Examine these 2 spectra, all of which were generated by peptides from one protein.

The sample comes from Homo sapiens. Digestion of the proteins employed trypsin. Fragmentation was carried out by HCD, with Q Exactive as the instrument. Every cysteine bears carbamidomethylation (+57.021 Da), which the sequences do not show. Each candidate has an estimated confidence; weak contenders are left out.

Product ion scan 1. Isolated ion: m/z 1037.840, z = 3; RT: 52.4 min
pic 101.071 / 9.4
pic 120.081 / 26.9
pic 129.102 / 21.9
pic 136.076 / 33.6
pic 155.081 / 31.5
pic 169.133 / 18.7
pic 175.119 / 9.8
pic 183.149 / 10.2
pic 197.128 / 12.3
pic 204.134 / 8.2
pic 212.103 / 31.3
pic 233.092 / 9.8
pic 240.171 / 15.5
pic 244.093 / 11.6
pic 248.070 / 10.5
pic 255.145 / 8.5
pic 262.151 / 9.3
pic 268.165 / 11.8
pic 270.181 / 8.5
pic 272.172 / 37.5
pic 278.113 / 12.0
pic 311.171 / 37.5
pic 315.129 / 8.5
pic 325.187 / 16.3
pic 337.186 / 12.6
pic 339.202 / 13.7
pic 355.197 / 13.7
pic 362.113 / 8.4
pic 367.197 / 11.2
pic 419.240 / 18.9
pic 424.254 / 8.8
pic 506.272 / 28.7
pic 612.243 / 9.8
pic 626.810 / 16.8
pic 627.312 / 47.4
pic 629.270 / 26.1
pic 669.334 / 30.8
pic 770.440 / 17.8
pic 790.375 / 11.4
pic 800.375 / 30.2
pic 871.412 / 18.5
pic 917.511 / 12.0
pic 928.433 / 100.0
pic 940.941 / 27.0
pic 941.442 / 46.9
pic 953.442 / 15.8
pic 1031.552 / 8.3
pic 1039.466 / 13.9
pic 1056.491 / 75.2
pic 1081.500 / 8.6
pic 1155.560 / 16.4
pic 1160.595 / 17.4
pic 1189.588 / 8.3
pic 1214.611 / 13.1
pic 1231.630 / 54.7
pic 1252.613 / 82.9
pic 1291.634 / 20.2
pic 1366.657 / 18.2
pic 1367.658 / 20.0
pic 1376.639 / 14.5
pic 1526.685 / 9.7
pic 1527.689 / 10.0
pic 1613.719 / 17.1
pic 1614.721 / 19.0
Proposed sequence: AKLTEQVFNEAPGISCNPVQGAMYSFPR (confidence 99%)
Peak assignments:
pic 101.071 / 9.4 <immonium Q>
pic 120.081 / 26.9 <immonium F>
pic 129.102 / 21.9 <n/a>
pic 136.076 / 33.6 <immonium Y>
pic 155.081 / 31.5 <internal PG>
pic 169.133 / 18.7 <internal PV-CO>
pic 175.119 / 9.8 <y1>
pic 183.149 / 10.2 <n/a>
pic 197.128 / 12.3 <internal PV>
pic 204.134 / 8.2 <n/a>
pic 212.103 / 31.3 <internal NP>
pic 233.092 / 9.8 <n/a>
pic 240.171 / 15.5 <n/a>
pic 244.093 / 11.6 <internal NE>
pic 248.070 / 10.5 <internal SC>
pic 255.145 / 8.5 <y2-NH3>
pic 262.151 / 9.3 <n/a>
pic 268.165 / 11.8 <internal PGI>
pic 270.181 / 8.5 <n/a>
pic 272.172 / 37.5 <y2>
pic 278.113 / 12.0 <n/a>
pic 311.171 / 37.5 <internal NPV>
pic 315.129 / 8.5 <internal NEA>
pic 325.187 / 16.3 <internal PVQ>
pic 337.186 / 12.6 <n/a>
pic 339.202 / 13.7 <internal APGI>
pic 355.197 / 13.7 <internal PGIS>
pic 362.113 / 8.4 <internal SCN>
pic 367.197 / 11.2 <n/a>
pic 419.240 / 18.9 <y3>
pic 424.254 / 8.8 <n/a>
pic 506.272 / 28.7 <y4>
pic 612.243 / 9.8 <n/a>
pic 626.810 / 16.8 <y11 2+>
pic 627.312 / 47.4 <n/a>
pic 629.270 / 26.1 <internal PGISCN>
pic 669.334 / 30.8 <y5>
pic 770.440 / 17.8 <b7>
pic 790.375 / 11.4 <n/a>
pic 800.375 / 30.2 <y6>
pic 871.412 / 18.5 <y7>
pic 917.511 / 12.0 <b8>
pic 928.433 / 100.0 <y8>
pic 940.941 / 27.0 <y17 2+>
pic 941.442 / 46.9 <y17 2+ 13C>
pic 953.442 / 15.8 <n/a>
pic 1031.552 / 8.3 <b9>
pic 1039.466 / 13.9 <y9-NH3>
pic 1056.491 / 75.2 <y9>
pic 1081.500 / 8.6 <n/a>
pic 1155.560 / 16.4 <y10>
pic 1160.595 / 17.4 <b10>
pic 1189.588 / 8.3 <n/a>
pic 1214.611 / 13.1 <b11-NH3>
pic 1231.630 / 54.7 <b11>
pic 1252.613 / 82.9 <y11>
pic 1291.634 / 20.2 <n/a>
pic 1366.657 / 18.2 <y12>
pic 1367.658 / 20.0 <y12 13C>
pic 1376.639 / 14.5 <n/a>
pic 1526.685 / 9.7 <y13>
pic 1527.689 / 10.0 <y13 13C>
pic 1613.719 / 17.1 <y14>
pic 1614.721 / 19.0 <y14 13C>

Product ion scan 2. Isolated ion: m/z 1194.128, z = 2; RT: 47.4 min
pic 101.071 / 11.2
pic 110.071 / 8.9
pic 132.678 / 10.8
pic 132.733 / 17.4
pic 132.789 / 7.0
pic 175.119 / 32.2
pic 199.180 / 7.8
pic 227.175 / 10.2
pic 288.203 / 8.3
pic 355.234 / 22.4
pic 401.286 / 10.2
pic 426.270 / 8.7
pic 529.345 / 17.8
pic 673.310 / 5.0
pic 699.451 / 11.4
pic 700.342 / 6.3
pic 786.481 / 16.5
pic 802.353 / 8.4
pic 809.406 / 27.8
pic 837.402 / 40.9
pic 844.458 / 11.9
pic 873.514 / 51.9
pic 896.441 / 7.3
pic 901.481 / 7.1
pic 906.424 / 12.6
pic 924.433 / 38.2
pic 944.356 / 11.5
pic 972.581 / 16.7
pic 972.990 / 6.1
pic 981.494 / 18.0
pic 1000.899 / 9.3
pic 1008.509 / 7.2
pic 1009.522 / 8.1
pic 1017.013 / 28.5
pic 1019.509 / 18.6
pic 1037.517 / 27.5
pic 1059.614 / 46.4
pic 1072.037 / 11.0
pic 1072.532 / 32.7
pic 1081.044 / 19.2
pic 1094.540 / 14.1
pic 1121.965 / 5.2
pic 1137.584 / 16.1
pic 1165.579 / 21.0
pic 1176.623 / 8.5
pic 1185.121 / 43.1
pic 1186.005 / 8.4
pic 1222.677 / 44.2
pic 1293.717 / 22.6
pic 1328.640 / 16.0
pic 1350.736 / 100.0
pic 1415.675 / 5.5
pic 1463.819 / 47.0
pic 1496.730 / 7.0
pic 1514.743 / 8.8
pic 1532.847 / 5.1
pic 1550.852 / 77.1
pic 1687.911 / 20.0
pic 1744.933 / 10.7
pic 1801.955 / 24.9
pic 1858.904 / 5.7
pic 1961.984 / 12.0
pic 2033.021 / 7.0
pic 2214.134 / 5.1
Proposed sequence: ILQACGGHSLGAYSVSSGIQLIR (confidence 99%)
Peak assignments:
pic 101.071 / 11.2 <immonium Q>
pic 110.071 / 8.9 <immonium H>
pic 132.678 / 10.8 <n/a>
pic 132.733 / 17.4 <n/a>
pic 132.789 / 7.0 <n/a>
pic 175.119 / 32.2 <y1>
pic 199.180 / 7.8 <a2>
pic 227.175 / 10.2 <b2>
pic 288.203 / 8.3 <y2>
pic 355.234 / 22.4 <b3>
pic 401.286 / 10.2 <y3>
pic 426.270 / 8.7 <b4>
pic 529.345 / 17.8 <y4>
pic 673.310 / 5.0 <n/a>
pic 699.451 / 11.4 <y6>
pic 700.342 / 6.3 <b7>
pic 786.481 / 16.5 <y7>
pic 802.353 / 8.4 <n/a>
pic 809.406 / 27.8 <a8>
pic 837.402 / 40.9 <b8>
pic 844.458 / 11.9 <y16 2+>
pic 873.514 / 51.9 <y8>
pic 896.441 / 7.3 <a9>
pic 901.481 / 7.1 <y18 2+>
pic 906.424 / 12.6 <b9-H2O>
pic 924.433 / 38.2 <b9>
pic 944.356 / 11.5 <n/a>
pic 972.581 / 16.7 <y9>
pic 972.990 / 6.1 <y19-NH3 2+>
pic 981.494 / 18.0 <y19 2+>
pic 1000.899 / 9.3 <n/a>
pic 1008.509 / 7.2 <y20-NH3 2+>
pic 1009.522 / 8.1 <a10>
pic 1017.013 / 28.5 <y20 2+>
pic 1019.509 / 18.6 <b10-H2O>
pic 1037.517 / 27.5 <b10>
pic 1059.614 / 46.4 <y10>
pic 1072.037 / 11.0 <y21-H2O 2+>
pic 1072.532 / 32.7 <y21-NH3 2+>
pic 1081.044 / 19.2 <y21 2+>
pic 1094.540 / 14.1 <b11>
pic 1121.965 / 5.2 <n/a>
pic 1137.584 / 16.1 <y22 2+>
pic 1165.579 / 21.0 <b12>
pic 1176.623 / 8.5 <n/a>
pic 1185.121 / 43.1 <parent-H2O 2+>
pic 1186.005 / 8.4 <n/a>
pic 1222.677 / 44.2 <y11>
pic 1293.717 / 22.6 <y12>
pic 1328.640 / 16.0 <b13>
pic 1350.736 / 100.0 <y13>
pic 1415.675 / 5.5 <b14>
pic 1463.819 / 47.0 <y14>
pic 1496.730 / 7.0 <b15-H2O>
pic 1514.743 / 8.8 <b15>
pic 1532.847 / 5.1 <y15-H2O>
pic 1550.852 / 77.1 <y15>
pic 1687.911 / 20.0 <y16>
pic 1744.933 / 10.7 <y17>
pic 1801.955 / 24.9 <y18>
pic 1858.904 / 5.7 <b19>
pic 1961.984 / 12.0 <y19>
pic 2033.021 / 7.0 <y20>
pic 2214.134 / 5.1 <n/a>

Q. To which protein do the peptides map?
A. Alanine aminotransferase 1 (GPT, P24298).

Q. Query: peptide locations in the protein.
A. ILQACGGHSLGAYSVSSGIQLIR (111-133), AKLTEQVFNEAPGISCNPVQGAMYSFPR (390-417).

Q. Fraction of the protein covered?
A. 51/496 residues (10%).